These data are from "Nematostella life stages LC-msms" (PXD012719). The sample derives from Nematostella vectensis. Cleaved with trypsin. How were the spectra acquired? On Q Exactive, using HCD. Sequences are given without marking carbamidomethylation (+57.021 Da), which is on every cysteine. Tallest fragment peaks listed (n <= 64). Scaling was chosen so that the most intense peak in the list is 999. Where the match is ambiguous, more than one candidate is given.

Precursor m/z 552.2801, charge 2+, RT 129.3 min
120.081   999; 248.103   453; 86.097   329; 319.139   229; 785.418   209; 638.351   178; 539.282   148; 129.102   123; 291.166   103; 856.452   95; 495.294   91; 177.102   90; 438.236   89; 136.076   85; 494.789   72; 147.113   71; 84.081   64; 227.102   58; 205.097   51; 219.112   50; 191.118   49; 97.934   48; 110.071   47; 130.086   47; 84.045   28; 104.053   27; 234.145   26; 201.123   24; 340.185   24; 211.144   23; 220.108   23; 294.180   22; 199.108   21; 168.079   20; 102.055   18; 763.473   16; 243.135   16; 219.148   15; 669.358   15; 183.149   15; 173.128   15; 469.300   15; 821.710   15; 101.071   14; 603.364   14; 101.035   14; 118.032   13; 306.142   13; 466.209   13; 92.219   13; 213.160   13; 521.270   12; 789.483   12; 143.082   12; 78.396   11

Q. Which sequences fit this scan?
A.
* (carb)-GFAFVTFGSK, probability 0.85

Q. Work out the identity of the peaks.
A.
| m/z | ion |
|---|---|
| 84.081 | imm K-NH3 |
| 101.035 | b1 |
| 120.081 | imm F |
| 129.102 | y1-H2O |
| 130.086 | y1-NH3 |
| 147.113 | y1 |
| 173.128 | internal VT-CO |
| 177.102 | internal FG-CO |
| 191.118 | internal FA-CO |
| 201.123 | internal VT |
| 205.097 | internal FG |
| 219.112 | internal FA |
| 220.108 | a2 |
| 234.145 | y2 |
| 248.103 | b2 |
| 291.166 | y3 |
| 319.139 | b3 |
| 438.236 | y4 |
| 466.209 | b4 |
| 521.270 | y5-H2O |
| 539.282 | y5 |
| 638.351 | y6 |
| 785.418 | y7 |
| 856.452 | y8 |

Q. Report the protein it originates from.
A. Serine/arginine-rich splicing factor 2 (NEMVEDRAFT_v1g172093, A7SMB0), residues 46 to 55.

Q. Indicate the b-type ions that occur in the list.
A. b1, b2, b3 and b4.

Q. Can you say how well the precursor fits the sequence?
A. The mass error is +0.8 ppm, as the calculated m/z is 552.2796.

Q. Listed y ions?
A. y1, y2, y3, y4, y5, y6, y7 and y8.